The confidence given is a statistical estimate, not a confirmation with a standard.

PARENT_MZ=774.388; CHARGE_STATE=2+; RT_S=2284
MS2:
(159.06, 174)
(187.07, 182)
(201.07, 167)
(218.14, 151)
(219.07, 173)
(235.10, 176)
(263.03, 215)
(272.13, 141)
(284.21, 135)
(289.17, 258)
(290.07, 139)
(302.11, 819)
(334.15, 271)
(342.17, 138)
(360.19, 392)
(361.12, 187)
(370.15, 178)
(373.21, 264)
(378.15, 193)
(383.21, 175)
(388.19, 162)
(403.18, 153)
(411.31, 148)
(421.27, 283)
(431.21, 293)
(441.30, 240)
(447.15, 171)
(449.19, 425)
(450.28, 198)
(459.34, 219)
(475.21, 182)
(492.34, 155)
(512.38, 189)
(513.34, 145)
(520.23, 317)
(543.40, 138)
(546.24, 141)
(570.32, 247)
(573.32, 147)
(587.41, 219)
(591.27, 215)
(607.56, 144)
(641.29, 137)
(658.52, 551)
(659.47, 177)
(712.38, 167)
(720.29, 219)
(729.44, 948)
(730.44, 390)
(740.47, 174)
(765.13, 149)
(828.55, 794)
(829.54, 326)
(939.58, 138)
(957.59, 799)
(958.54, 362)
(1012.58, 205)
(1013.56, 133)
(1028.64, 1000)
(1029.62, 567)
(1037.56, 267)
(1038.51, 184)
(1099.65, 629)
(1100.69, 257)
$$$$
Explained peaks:
* 218.14 = y2
* 289.17 = y3
* 360.19 = y4
* 459.34 = y5
* 587.41 = y6
* 658.52 = y7
* 729.44 = y8
* 828.55 = y9
* 957.59 = y10
* 1028.64 = y11
* 1099.65 = y12
* 187.07 = b2
* 302.11 = b3
* 449.19 = b4
* 520.23 = b5
* 591.27 = b6
* 720.29 = b7
* 342.17 = y4-H2O
* 441.30 = y5-H2O
* 570.32 = y6-NH3
* 939.58 = y10-H2O
* 284.21 = b3-H2O
* 431.21 = b4-H2O
* 573.32 = b6-H2O
* 159.06 = a2
* 421.27 = a4
* 492.34 = a5
* 659.47 = y7+i
* 730.44 = y8+i
* 829.54 = y9+i
* 958.54 = y10+i
* 1029.62 = y11+i
* 1100.69 = y12+i
Possible sequences:
1) ADDFAAEVAAQVAAAK (confidence 99%)
Modifications: none; Monoisotopic mass: 1546.7627 Da; Cleavages seen: 13 of 15; Measured neutral mass: 1546.761 Da; Residues the ladder does not order: A1-D2, A15-K16

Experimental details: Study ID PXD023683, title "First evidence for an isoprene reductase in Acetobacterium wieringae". Conditions of this sample: organism: enrichment culture (Acetobacterium wieringae and Comamonas sp.); material: cells; medium: H2/bicarbonate minimal medium; treatment: no isoprene; time: 10 days. Enzyme used for proteolysis: trypsin. Run on Orbitrap Fusion Lumos, fragmented with HCD. Fragments were measured at unit resolution, so match them within 0.5 m/z.